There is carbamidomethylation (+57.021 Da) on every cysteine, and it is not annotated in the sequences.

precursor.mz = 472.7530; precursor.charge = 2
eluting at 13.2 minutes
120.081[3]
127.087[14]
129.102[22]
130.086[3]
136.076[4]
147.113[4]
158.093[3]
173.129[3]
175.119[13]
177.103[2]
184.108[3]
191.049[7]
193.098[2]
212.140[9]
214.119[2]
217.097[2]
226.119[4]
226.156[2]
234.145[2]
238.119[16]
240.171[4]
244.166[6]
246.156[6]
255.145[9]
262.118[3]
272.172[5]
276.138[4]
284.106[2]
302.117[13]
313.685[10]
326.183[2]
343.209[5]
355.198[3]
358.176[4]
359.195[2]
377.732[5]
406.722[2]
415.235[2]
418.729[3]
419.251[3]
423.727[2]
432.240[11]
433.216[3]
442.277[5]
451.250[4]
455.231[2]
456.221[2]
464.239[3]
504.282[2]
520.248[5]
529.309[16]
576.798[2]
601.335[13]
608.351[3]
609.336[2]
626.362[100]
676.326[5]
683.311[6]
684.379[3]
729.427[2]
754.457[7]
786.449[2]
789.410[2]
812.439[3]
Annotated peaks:
158.093 → y1-17
175.119 → y1
191.049 → b1
226.156 → int. KP
255.145 → y2-17
272.172 → y2
302.117 → b2-17
313.685 → y6(2+)
326.183 → y3-17
343.209 → y3
355.198 → int. PSVA
377.732 → y7(2+)
442.277 → y4
464.239 → p-17(2+)
529.309 → y5
608.351 → y6-18
609.336 → y6-17
626.362 → y6
754.457 → y7
Rank 1: (carb)-M(ox)KPSVAPR (0.99)
Molecular formula: C39H69N13O12S
Monoisotopic mass: 943.4909 Da
Intensity explained: 51%
Cleavages seen: 7 of 7
Protein match: NADH dehydrogenase [ubiquinone] 1 alpha subcomplex assembly factor 4 (NDUFAF4, Q9P032)
Residues: 25-32
Taxon: Homo sapiens

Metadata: The specimen is from Homo sapiens. Experimental condition: clinical group: histologically normal; time: adult; material: CD4+ T cells; extract: basic reversed-phase peptide fractionation; method: basic reversed-phase fractionation, LTQ Orbitrap Elite; fraction: 19. Proteolytic enzyme: trypsin. The fragmentation method was HCD.